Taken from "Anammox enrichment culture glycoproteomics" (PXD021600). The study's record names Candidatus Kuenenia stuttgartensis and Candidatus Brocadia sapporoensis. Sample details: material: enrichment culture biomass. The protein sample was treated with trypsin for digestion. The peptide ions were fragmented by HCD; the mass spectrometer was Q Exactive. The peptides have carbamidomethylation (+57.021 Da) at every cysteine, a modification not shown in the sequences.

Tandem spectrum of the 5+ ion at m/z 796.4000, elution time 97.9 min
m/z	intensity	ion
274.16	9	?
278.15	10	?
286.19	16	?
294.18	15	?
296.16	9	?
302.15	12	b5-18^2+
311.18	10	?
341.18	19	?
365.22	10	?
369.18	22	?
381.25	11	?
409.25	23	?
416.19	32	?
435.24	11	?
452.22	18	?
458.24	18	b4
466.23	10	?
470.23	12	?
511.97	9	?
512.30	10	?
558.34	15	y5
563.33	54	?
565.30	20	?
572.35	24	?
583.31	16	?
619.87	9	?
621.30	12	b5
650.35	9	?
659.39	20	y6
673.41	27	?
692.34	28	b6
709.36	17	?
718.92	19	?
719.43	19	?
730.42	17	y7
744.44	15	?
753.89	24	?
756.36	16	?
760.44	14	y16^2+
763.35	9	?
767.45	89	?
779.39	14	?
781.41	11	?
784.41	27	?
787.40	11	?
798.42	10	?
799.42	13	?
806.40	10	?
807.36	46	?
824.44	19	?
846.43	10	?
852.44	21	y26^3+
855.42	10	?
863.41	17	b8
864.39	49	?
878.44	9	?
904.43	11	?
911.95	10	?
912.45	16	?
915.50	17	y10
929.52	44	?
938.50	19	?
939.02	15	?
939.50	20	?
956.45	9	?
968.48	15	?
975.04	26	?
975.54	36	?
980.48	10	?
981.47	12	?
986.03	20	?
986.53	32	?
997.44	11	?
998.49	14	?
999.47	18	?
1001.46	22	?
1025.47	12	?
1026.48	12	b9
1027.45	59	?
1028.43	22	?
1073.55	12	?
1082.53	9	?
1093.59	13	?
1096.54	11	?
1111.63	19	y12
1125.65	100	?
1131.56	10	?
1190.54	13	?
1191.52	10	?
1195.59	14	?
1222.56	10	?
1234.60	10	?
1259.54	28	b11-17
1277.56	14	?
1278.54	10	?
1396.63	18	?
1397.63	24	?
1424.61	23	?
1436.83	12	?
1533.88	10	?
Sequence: TRAEYANGYYSFPGDVTLPGFNPPTIPVGGAATGTRPK and a potassium ion in place of a proton (+37.956 Da), position not fixed by the fragments - tentative, 40%
Observed mass: 3976.964 Da